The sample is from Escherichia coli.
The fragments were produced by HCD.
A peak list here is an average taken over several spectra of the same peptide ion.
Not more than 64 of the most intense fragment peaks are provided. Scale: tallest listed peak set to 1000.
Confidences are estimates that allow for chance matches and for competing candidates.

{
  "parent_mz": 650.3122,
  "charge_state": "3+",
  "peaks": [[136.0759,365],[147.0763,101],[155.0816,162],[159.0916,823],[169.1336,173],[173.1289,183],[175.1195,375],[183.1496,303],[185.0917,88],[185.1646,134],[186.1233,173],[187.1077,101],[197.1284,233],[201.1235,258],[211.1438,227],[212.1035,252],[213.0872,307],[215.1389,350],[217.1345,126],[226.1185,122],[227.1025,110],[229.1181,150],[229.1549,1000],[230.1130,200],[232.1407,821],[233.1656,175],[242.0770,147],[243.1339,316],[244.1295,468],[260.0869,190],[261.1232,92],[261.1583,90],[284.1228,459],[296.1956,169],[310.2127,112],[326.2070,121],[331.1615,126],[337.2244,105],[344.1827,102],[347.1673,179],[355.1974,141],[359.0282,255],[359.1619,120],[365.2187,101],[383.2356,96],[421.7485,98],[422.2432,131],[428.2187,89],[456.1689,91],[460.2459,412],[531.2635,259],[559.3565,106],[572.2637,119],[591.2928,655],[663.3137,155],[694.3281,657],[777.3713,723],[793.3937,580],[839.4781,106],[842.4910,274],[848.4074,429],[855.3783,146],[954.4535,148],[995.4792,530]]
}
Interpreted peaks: 175.1195 y1; 232.1407 y2; 347.1673 y3; 460.2459 y4; 591.2928 y5; 777.3713 y6; 848.4074 y7; 995.4792 y8; 260.0869 b3; 359.1619 b4; 572.2637 b6; 855.3783 b9; 954.4535 b10; 242.0770 b3-H2O; 456.1689 b5-NH3; 331.1615 a4; 284.1228 internal-PDA; 428.2187 internal-DVNV; 159.0916 imm W
Likeliest peptide: GSDVNVPDAVFAWMLDGR
Chance of being right: 0.99
PTMs: none
Calculated mass: 1947.9149 Da
Intensity explained: 40%
Cleavages seen: 12 of 17
Species: Escherichia coli
Residues whose order the peaks leave open: G1-D3, N5-V6, P7-A9